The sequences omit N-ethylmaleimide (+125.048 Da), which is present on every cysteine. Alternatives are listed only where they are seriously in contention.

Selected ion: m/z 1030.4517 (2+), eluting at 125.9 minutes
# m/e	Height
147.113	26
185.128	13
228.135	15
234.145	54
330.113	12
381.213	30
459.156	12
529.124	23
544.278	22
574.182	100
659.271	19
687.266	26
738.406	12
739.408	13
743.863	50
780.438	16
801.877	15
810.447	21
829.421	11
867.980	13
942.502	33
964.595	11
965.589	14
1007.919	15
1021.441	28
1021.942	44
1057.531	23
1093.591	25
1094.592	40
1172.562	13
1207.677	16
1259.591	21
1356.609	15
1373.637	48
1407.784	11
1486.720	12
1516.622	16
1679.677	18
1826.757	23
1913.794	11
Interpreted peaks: 147.113 y1; 228.135 int IN; 234.145 y2; 330.113 b2; 381.213 y3; 459.156 b3; 544.278 y4; 574.182 b4; 659.271 a5; 687.266 b5; 743.863 y12(2+); 829.421 y6; 942.502 y7; 1021.441 precursor-H2O(2+); 1021.942 precursor-NH3(2+); 1057.531 y8; 1172.562 y9; 1259.591 y10; 1356.609 y11-NH3; 1373.637 y11; 1486.720 y12; 1516.622 b12; 1679.677 b13; 1826.757 b14; 1913.794 b15
What it could be:
  CTEDINSDDLREYFSK [99%]
Modifications: only the fixed ones | Formula: C87H130N22O34S | Calculated monoisotopic mass: 2058.8841 Da | Mass error: +2.3 ppm | From protein: TAR DNA-binding protein 43 (TBPH, Q8SXP8) | Protein's organism: Drosophila melanogaster | Residues the ladder does not order: C1-T2, R11-E12

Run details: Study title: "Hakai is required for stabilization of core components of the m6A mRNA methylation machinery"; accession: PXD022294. The sample is from Drosophila melanogaster. Sample conditions: strain: S2R+; material: cells; silac mix: Hakai knockdown (heavy) vs lacZ control knockdown (light), forward. The protease used was trypsin. MS/MS on Q Exactive Plus, fragmentation by HCD.